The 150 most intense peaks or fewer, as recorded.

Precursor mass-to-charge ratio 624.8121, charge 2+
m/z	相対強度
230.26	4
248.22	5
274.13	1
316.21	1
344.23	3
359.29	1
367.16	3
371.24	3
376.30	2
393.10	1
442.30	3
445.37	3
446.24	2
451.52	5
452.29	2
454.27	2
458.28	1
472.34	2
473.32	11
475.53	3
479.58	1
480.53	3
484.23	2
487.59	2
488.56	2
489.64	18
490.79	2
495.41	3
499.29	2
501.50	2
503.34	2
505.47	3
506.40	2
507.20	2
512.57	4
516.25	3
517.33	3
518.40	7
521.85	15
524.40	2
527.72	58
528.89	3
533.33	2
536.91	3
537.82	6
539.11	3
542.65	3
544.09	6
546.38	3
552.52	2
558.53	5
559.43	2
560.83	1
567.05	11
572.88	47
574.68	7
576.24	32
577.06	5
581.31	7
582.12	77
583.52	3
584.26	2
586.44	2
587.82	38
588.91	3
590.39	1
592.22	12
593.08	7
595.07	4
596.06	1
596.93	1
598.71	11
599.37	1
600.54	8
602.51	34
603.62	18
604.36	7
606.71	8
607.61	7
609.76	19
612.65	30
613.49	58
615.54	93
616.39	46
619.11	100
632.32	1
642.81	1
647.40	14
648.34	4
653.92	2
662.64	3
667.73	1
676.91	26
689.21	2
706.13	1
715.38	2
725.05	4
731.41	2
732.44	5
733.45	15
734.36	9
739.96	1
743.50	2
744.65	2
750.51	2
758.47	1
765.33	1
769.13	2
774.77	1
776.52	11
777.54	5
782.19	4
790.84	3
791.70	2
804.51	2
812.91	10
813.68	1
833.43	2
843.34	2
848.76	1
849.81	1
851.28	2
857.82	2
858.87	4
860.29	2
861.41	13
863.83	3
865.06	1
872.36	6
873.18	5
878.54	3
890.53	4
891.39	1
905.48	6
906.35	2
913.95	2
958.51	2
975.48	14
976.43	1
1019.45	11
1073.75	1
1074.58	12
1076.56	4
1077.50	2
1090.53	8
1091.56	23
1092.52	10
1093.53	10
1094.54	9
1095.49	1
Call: [+229.1629]-NEEMQNVR - very high, 99%
Mods: a TMT 6/10/11-plex tag on the N-terminus | Monoisotopic mass: 1247.6131 Da | Precursor error: -2.8 ppm | Intensity explained: 21% | Bond coverage: 7 of 7 | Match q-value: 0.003 | Source protein: RB1-inducible coiled-coil protein 1 (RB1CC1, Q8TDY2) | Location: 1314-1321 | Organism: Homo sapiens | Measured neutral mass: 1247.610 Da | Stretches of unproven order: none
Fragment annotation:
344.23 → b_1
371.24 → y_3-NH3
445.37 → a_2
473.32 → b_2
516.25 → y_4
602.51 → b_3
615.54 → p-H2O++
647.40 → y_5
648.34 → y_5 isotope
733.45 → b_4
734.36 → b_4 isotope
776.52 → y_6
777.54 → y_6 isotope
861.41 → b_5
905.48 → y_7
906.35 → y_7 isotope
958.51 → b_6-NH3
975.48 → b_6
976.43 → b_6 isotope
1074.58 → b_7

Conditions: The biological source of the sample is Homo sapiens. Proteins were cut into peptides with trypsin. Instrument: Orbitrap Fusion Lumos; fragmentation: CID. Expect fragment mass errors of up to 0.5 m/z.